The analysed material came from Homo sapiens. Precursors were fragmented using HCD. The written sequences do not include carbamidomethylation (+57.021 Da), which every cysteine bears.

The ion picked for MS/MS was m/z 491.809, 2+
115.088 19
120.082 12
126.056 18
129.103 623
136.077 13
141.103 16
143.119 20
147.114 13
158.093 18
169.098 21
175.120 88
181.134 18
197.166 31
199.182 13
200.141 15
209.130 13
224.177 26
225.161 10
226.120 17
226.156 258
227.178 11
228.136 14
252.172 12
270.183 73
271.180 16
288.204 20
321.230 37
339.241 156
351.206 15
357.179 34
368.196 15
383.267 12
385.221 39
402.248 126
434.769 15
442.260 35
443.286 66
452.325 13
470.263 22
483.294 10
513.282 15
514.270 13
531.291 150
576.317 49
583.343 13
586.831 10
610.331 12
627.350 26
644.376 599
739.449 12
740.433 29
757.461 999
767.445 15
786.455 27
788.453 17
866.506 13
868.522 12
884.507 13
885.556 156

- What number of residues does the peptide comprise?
  Residue count: 8.

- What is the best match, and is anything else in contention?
  PKILENLR
Match confidence: 0.99

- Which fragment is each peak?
  y1 +R (175.12), y2 +L (288.20), y3 +N (402.25), y4 +E (531.29), y5 +L (644.38), y6 +I (757.46), y7 +K (885.56), y7++ (443.29), b2 +PK (226.16), b3 +I (339.24), b4 +L (452.33), y1-NH3 (158.09), y2-NH3 (271.18), y3-NH3 (385.22), y4-H2O (513.28), y4-NH3 (514.27), y5-NH3 (627.35), y6-H2O (739.45), y6-NH3 (740.43), y7-NH3 (868.52), y7-NH3++ (434.77), b2-NH3 (209.13), b3-H2O (321.23), precursor-NH3++ (483.29), int. IL-CO (199.18), int. NL-CO (200.14), int. IL (227.18), int. NL (228.14), int. LEN (357.18), int. ILEN (470.26)

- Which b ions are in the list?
  b2, b3 and b4.